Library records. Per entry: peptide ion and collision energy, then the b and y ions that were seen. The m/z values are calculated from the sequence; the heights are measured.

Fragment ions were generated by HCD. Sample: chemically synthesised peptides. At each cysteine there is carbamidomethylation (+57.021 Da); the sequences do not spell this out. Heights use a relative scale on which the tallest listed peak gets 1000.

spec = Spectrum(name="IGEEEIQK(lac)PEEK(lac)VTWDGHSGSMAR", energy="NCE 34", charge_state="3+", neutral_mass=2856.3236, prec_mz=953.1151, x=np.array([171.113, 175.119, 246.156, 300.155, 373.174, 377.197, 429.198, 459.198, 464.229, 521.250, 552.238, 558.241, 602.762, 608.282, 652.296, 671.325, 745.341, 752.354, 799.383, 802.362, 816.875, 881.397, 917.389, 929.923, 999.499, 1029.981, 1103.469, 1204.516, 1303.585, 1503.701, 1632.744, 1858.839]), int=np.array([170, 348, 63, 203, 186, 33, 170, 73, 29, 180, 35, 355, 127, 307, 73, 89, 120, 71, 60, 812, 92, 98, 531, 805, 108, 292, 487, 1000, 481, 154, 71, 306]), ion=["b2", "y1", "y2", "b3", "y7(2+)", "y3", "b4", "y9(2+)", "y4", "y5", "y10(2+)", "b5", "y11(2+)", "y6", "y12(2+)", "b6", "y7", "y13(2+)", "b7", "y8", "y14(2+)", "y15(2+)", "y9", "y16(2+)", "b8", "y17(2+)", "y10", "y11", "y12", "y13", "y14", "y16"])

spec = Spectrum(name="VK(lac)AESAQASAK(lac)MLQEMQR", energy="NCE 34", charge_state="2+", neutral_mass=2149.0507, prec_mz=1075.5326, x=np.array([175.119, 300.192, 371.229, 434.218, 500.271, 563.261, 691.319, 804.403, 935.444, 1135.560, 1206.597, 1293.629, 1364.666, 1492.725]), int=np.array([1000, 823, 455, 167, 842, 335, 191, 232, 384, 323, 289, 473, 426, 254]), ion=["y1", "b2", "b3", "y3", "b4", "y4", "y5", "y6", "y7", "y8", "y9", "y10", "y11", "y12"])

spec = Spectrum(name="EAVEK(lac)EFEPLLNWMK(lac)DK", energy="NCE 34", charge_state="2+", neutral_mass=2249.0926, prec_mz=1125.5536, x=np.array([147.113, 201.087, 262.140, 300.155, 429.198, 462.256, 593.296, 608.823, 629.314, 736.369, 758.357, 779.376, 893.419, 905.425, 1006.503, 1034.468, 1119.587, 1216.639, 1345.682, 1492.750, 1621.793, 1821.909]), int=np.array([63, 455, 182, 202, 149, 520, 458, 18, 112, 21, 79, 403, 431, 48, 232, 23, 50, 1000, 195, 231, 113, 24]), ion=["y1", "b2", "y2", "b3", "b4", "y3", "y4", "y9(2+)", "b5", "b12(2+)", "b6", "y5", "y6", "b7", "y7", "b8", "y8", "y9", "y10", "y11", "y12", "y13"])

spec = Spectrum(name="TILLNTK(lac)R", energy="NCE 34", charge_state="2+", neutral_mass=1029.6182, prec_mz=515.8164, x=np.array([175.119, 215.139, 328.223, 352.208, 375.235, 408.751, 476.283, 590.326, 703.410, 816.494, 929.578]), int=np.array([90, 488, 75, 6, 24, 6, 77, 446, 521, 1000, 13]), ion=["y1", "b2", "b3", "y5(2+)", "y2", "y6(2+)", "y3", "y4", "y5", "y6", "y7"])

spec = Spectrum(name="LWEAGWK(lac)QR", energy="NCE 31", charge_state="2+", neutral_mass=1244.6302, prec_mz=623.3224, x=np.array([175.119, 300.171, 303.178, 373.701, 409.219, 429.213, 500.250, 503.294, 557.272, 566.780, 689.373, 743.351, 746.394, 817.432, 946.474, 1132.553]), int=np.array([207, 666, 85, 7, 8, 88, 18, 210, 6, 16, 154, 2, 514, 635, 1000, 86]), ion=["y1", "b2", "y2", "y5(2+)", "y6(2+)", "b3", "b4", "y3", "b5", "y8(2+)", "y4", "b6", "y5", "y6", "y7", "y8"])

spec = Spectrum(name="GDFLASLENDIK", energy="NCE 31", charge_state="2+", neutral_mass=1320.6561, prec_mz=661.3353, x=np.array([147.113, 173.056, 260.197, 320.124, 366.200, 375.224, 433.208, 489.267, 501.777, 504.245, 591.277, 618.309, 704.361, 731.393, 818.425, 889.463, 1002.547, 1175.558]), int=np.array([230, 62, 212, 1000, 35, 147, 156, 214, 8, 41, 36, 199, 10, 212, 746, 932, 191, 24]), ion=["y1", "b2", "y2", "b3", "y6(2+)", "y3", "b4", "y4", "y9(2+)", "b5", "b6", "y5", "b7", "y6", "y7", "y8", "y9", "b11"])

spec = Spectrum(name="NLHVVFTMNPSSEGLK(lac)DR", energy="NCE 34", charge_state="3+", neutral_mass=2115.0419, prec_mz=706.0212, x=np.array([175.119, 290.146, 302.177, 365.193, 464.262, 490.262, 530.767, 563.330, 603.346, 660.367, 710.398, 789.410, 811.446, 876.435, 876.442, 963.474, 1060.527]), int=np.array([1000, 175, 89, 471, 559, 342, 301, 306, 154, 635, 228, 264, 290, 646, 646, 408, 665]), ion=["y1", "y2", "y4(2+)", "b3", "b4", "y3", "y9(2+)", "b5", "y4", "y5", "b6", "y6", "b7", "y15(2+)", "y7", "y8", "y9"])

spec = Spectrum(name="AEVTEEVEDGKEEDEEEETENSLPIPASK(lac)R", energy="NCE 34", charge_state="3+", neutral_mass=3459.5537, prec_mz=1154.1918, x=np.array([175.119, 201.087, 300.155, 315.682, 375.235, 401.203, 462.267, 533.304, 630.357, 659.288, 758.357, 840.494, 887.399, 953.578, 1040.610, 1154.653, 1283.695, 1445.628]), int=np.array([111, 102, 50, 44, 24, 37, 63, 21, 731, 50, 29, 1000, 27, 116, 121, 568, 47, 27]), ion=["y1", "b2", "b3", "y5(2+)", "y2", "b4", "y3", "y4", "y5", "b6", "b7", "y7", "b8", "y8", "y9", "y10", "y11", "b13"])

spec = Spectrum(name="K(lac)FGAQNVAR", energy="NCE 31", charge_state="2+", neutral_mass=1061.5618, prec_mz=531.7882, x=np.array([175.119, 246.156, 329.685, 345.224, 348.192, 405.213, 409.214, 431.730, 459.267, 476.250, 587.326, 604.309, 658.363, 715.385, 718.352, 817.420, 862.453]), int=np.array([181, 138, 3, 27, 114, 86, 8, 5, 51, 16, 122, 13, 80, 1000, 10, 13, 317]), ion=["y1", "y2", "y6(2+)", "y3", "b2", "b3", "b7(2+)", "y8(2+)", "y4", "b4", "y5", "b5", "y6", "y7", "b6", "b7", "y8"])

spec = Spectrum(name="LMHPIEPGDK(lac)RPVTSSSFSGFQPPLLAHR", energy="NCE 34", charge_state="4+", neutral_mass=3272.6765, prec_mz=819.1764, x=np.array([175.119, 312.178, 353.722, 382.191, 383.215, 402.248, 479.243, 486.261, 496.299, 592.328, 609.383, 706.436, 721.370, 722.374, 771.909, 803.489, 818.423, 819.428, 822.432, 824.406, 865.948, 866.444, 909.464, 931.547, 952.980, 990.471, 1026.515, 1070.031, 1098.541, 1142.614, 1172.076, 1236.105]), int=np.array([179, 27, 91, 392, 41, 347, 13, 16, 60, 30, 34, 315, 125, 29, 27, 964, 549, 1000, 49, 24, 18, 14, 26, 91, 96, 57, 37, 36, 201, 20, 36, 27]), ion=["y1", "y2", "y6(2+)", "b3", "y3", "y7(2+)", "b4", "y13(3+)", "y4", "b5", "y5", "y6", "b6", "b12(2+)", "b13(2+)", "y7", "b7", "y22(3+)", "b14(2+)", "b22(3+)", "b15(2+)", "y16(2+)", "b16(2+)", "y8", "b17(2+)", "b9", "b18(2+)", "b19(2+)", "b20(2+)", "y20(2+)", "b21(2+)", "b22(2+)"])